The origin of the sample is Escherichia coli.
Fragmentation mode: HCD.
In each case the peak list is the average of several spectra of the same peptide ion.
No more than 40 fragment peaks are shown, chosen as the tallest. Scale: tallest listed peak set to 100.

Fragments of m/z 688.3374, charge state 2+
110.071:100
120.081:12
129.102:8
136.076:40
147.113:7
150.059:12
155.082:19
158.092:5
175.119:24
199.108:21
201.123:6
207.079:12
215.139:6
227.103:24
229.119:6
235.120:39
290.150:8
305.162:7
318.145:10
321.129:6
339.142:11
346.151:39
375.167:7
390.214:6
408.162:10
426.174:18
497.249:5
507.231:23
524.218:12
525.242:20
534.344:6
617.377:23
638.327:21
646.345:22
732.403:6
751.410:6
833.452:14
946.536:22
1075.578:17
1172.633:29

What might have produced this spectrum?
NSHSVIITPGYGM (confidence 0.99)

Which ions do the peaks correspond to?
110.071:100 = immonium H
120.081:12 = ?
129.102:8 = ?
136.076:40 = immonium Y
147.113:7 = ?
150.059:12 = y1
155.082:19 = int(PG)
158.092:5 = ?
175.119:24 = ?
199.108:21 = int(TP)
201.123:6 = ?
207.079:12 = y2
215.139:6 = int(IT)
227.103:24 = ?
229.119:6 = ?
235.120:39 = ?
290.150:8 = ?
305.162:7 = ?
318.145:10 = int(PGY)
321.129:6 = b3-H2O
339.142:11 = b3
346.151:39 = ?
375.167:7 = int(PGYG)
390.214:6 = ?
408.162:10 = b4-H2O
426.174:18 = b4
497.249:5 = a5
507.231:23 = b5-H2O
524.218:12 = y5
525.242:20 = b5
534.344:6 = ?
617.377:23 = ?
638.327:21 = b6
646.345:22 = ?
732.403:6 = ?
751.410:6 = b7
833.452:14 = ?
946.536:22 = ?
1075.578:17 = ?
1172.633:29 = ?

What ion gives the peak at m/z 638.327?
m/z 638.327 corresponds to b6, i.e. the first 6 residues (NSHSVI), charge 1+.

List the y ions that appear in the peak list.
y1, y2 and y5.

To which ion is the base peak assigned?
Identity of m/z 110.071: immonium H - the immonium ion of histidine.